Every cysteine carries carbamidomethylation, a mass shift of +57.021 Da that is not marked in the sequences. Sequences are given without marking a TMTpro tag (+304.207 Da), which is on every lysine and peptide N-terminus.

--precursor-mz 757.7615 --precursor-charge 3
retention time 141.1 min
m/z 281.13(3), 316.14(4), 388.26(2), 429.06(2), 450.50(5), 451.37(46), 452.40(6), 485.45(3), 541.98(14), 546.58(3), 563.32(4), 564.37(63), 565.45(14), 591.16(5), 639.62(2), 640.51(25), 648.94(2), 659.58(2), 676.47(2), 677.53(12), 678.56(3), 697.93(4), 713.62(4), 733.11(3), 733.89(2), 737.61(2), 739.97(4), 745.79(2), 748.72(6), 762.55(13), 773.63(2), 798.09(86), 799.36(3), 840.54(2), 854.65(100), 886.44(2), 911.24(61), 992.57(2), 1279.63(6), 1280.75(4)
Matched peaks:
| m/z | ion |
|---|---|
| 451.37 | y1+ |
| 452.40 | y1+ 13C |
| 541.98 | b7-H3PO4++ |
| 546.58 | y7++ |
| 563.32 | b2+ |
| 564.37 | y2+ |
| 565.45 | y2+ 13C |
| 640.51 | b8++ |
| 659.58 | y3-H2O+ |
| 677.53 | y3+ |
| 678.56 | y3+ 13C |
| 697.93 | b9++ |
| 713.62 | b10-H3PO4++ |
| 762.55 | b10++ |
| 798.09 | b11++ |
| 854.65 | b12++ |
| 886.44 | b5+ |
| 911.24 | b13++ |
| 992.57 | y6+ |
| 1279.63 | b8+ |
| 1280.75 | b8+ 13C |
Proposed peptides: {"EEPILT[Phospho]LVDEAIIK": "almost certain, 99%"}
Mods: phosphorylation on T6
Molecular formula: C88[13C]14H174N17[15N]4O33P
Calculated mass: 2270.2672 Da
Error: -2.0 ppm
Intensity explained: 90%
Cleavages seen: 9 of 13
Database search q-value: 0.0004
From protein: Protein kinase C epsilon type (Prkce, P16054)
Protein positions: 705-718
Observed mass: 2270.263 Da
Order not fixed by the main ion series: E1-E2, P3-L5, T6-L7

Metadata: Source species: Mus musculus. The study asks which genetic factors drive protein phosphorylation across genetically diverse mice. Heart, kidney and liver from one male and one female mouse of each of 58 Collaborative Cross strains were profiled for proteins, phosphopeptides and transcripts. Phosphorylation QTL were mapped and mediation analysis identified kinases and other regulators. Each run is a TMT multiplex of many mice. Conditions of this sample: strain: Collaborative Cross strains (mixed in multiplex); material: kidney; treatment: fasted 6 hours; extract: Fe-NTA phosphopeptide enrichment; multiplexed samples: male and female mice of 58 Collaborative Cross strains plus pooled reference. Digestion of the proteins employed trypsin. Fragmented by CID. Fragment tolerance: 0.5 m/z.